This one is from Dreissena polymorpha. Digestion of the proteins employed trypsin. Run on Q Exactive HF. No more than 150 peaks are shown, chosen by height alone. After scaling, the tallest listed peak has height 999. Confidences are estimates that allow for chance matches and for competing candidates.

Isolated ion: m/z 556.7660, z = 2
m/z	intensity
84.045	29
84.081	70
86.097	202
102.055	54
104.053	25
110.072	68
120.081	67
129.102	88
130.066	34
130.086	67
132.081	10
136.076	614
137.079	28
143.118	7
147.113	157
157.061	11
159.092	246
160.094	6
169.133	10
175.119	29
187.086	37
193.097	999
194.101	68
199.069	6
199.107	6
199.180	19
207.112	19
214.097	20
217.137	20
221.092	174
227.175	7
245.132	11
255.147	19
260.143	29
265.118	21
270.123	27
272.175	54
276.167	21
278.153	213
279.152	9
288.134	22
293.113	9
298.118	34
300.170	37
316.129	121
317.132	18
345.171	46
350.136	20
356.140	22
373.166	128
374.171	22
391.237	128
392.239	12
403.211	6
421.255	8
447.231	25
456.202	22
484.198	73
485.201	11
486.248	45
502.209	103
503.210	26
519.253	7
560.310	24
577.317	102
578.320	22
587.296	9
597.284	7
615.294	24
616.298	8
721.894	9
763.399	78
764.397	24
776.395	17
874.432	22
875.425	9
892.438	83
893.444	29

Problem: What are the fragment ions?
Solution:
y1 +K: 147.113
y2 +M: 278.153
y3 +I: 391.237
y4 +W: 577.317
y5 +W: 763.399
y6 +E: 892.438
b2 +GY: 221.092
b3 +E: 350.136
y1-H2O: 129.102
y1-NH3: 130.086
y2-H2O: 260.143
y6-H2O: 874.432
y7-H2O(2+): 519.253
a2: 193.097
internal IM-CO: 217.137
internal IM: 245.132
internal YE-CO: 265.118
internal WI-CO: 272.175
internal EW-CO: 288.134
internal YE: 293.113
internal EW-H2O: 298.118
internal WI: 300.170
internal EW: 316.129
internal WW-CO: 345.171
internal WW: 373.166
internal EWW-H2O: 484.198
internal WWI: 486.248
internal EWW: 502.209
internal EWWI: 615.294
immonium E-H2O: 84.045
immonium K-NH3: 84.081
immonium L/I: 86.097
immonium E: 102.055
immonium M: 104.053
immonium Y: 136.076
immonium W: 159.092
immonium Y+i: 137.079
immonium W+i: 160.094
a2+i: 194.101
internal EW+i: 317.132
internal WW+i: 374.171
y3+i: 392.239
internal EWW-H2O+i: 485.201
internal EWW+i: 503.210
y4+i: 578.320
internal EWWI+i: 616.298
y5+i: 764.397
y6+i: 893.444

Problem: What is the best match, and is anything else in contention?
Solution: GYEWWIMK
ID confidence: confident, 99%